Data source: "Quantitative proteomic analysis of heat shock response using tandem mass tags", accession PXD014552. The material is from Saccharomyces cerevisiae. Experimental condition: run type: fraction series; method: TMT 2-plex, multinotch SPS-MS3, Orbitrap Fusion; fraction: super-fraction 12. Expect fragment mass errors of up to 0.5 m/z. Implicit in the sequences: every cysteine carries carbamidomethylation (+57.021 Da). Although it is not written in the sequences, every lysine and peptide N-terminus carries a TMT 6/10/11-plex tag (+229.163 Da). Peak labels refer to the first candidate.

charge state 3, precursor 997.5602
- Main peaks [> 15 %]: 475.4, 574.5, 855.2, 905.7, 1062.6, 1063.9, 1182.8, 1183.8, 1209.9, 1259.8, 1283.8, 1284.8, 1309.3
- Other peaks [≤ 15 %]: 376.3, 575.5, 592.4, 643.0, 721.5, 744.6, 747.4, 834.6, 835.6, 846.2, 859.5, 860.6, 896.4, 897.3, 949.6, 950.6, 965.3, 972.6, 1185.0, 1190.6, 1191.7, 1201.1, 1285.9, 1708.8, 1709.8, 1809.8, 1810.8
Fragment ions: 376.3 is y1, 475.4 is y2, 574.5 is y3, 575.5 is y3 isotope, 592.4 is y9^2+, 721.5 is b5, 744.6 is y5, 834.6 is b6, 835.6 is b6 isotope, 859.5 is y6, 860.6 is y6 isotope, 949.6 is b7, 950.6 is b7 isotope, 965.3 is y17^2+, 972.6 is y7, 1062.6 is b8, 1182.8 is y9, 1190.6 is b10, 1259.8 is b11-H2O, 1283.8 is y10
Best match: SSAFVIDIGASGCNVTPIIDGIVVK (99%)
Mods: only the fixed ones; Calculated monoisotopic mass: 2989.6564 Da; Mass error: +0.8 ppm; Intensity explained: 40%; Cleavages seen: 13 of 24; Organism: Saccharomyces cerevisiae; Measured neutral mass: 2989.659 Da; Order taken from the database: S1-V5, G9-A10, S11-V15, P17-I18, G21-I22